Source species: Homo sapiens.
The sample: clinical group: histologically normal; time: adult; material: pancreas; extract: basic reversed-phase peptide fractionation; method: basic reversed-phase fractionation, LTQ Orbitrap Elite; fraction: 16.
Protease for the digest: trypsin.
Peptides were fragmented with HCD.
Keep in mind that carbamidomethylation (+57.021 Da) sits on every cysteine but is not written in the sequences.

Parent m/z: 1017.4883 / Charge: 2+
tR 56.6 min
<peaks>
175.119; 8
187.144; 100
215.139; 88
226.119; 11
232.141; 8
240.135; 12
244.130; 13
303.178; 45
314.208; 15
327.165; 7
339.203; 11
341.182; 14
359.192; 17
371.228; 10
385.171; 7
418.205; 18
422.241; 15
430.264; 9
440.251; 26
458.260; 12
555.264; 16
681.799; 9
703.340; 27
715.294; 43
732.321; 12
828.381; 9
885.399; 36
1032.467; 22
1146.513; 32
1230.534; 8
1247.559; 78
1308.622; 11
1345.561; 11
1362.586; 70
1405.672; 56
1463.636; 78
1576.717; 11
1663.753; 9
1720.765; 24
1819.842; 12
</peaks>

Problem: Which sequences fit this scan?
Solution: TIVGSITN(+0.98)TNFGICHDAGR, probability 99%

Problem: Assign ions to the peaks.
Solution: y1 at 175.119; a2 at 187.144; b2 at 215.139; internal VGS-H2O at 226.119; y2 at 232.141; internal VGS at 244.130; y3 at 303.178; b3 at 314.208; internal GSIT at 359.192; b4 at 371.228; y4 at 418.205; a5 at 430.264; b5-H2O at 440.251; b5 at 458.260; y5 at 555.264; y12++ at 681.799; y6 at 715.294; y13++ at 732.321; y7 at 828.381; y8 at 885.399; y9 at 1032.467; y10 at 1146.513; y11-NH3 at 1230.534; y11 at 1247.559; y12-NH3 at 1345.561; y12 at 1362.586; y13 at 1463.636; y14 at 1576.717; y15 at 1663.753; y16 at 1720.765; y17 at 1819.842

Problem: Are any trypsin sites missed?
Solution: There are none.

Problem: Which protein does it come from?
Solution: Colipase (CLPS, P04118), residues 91 to 109.